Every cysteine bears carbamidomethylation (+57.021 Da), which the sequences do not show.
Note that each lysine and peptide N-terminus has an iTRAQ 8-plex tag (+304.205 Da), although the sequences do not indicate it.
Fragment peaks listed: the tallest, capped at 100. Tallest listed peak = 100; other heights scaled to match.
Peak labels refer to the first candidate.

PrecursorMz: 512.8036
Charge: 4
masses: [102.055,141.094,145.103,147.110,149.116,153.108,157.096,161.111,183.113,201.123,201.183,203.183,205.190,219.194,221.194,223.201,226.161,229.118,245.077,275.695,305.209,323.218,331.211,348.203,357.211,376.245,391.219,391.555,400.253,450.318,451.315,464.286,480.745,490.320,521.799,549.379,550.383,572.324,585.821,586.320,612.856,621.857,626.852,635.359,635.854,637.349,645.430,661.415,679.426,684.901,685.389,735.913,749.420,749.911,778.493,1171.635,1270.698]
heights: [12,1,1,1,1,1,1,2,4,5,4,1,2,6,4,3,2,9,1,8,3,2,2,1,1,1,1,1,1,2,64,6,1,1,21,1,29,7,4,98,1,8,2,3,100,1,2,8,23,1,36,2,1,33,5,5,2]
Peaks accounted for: 635.854 [b9++], 586.320 [b8++], 451.315 [y1+], 685.389 [b10++], 749.911 [b11++], 550.383 [y2+], 679.426 [y3+], 521.799 [b7++], 102.055 [imm. E], 229.118 [internal EV], 275.695 [y2++], 661.415 [y3-H2O+], 464.286 [b6++], 778.493 [y4+], 1171.635 [b8+], 201.123 [internal EV-CO], 305.209 [whole tag], 331.211 [y3-H2O++], 226.161 [y1++], 1270.698 [b9+], 323.218 [b3++], 645.430 [b3+], 626.852 [b9-H2O++], 245.077 [internal DE], 400.253 [b5++], 376.245 [b1+]
Peptide matches:
- ARLPGQDEVVEVK (prob. 99%)
Molecular formula: C76[13C]14H154N24[15N]2O27 | Calculated mass: 2047.1887 Da | Precursor error: -1.7 ppm | Precursor neutral mass: 2047.185 Da | Residues the ladder does not order: R2-L3, P4-G5

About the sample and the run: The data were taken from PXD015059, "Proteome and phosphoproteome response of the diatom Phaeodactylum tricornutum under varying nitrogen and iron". Source organism: Phaeodactylum tricornutum. Conditions of this sample: material: cells. For digestion, trypsin was used. The experiment used LTQ Orbitrap Velos as its mass spectrometer.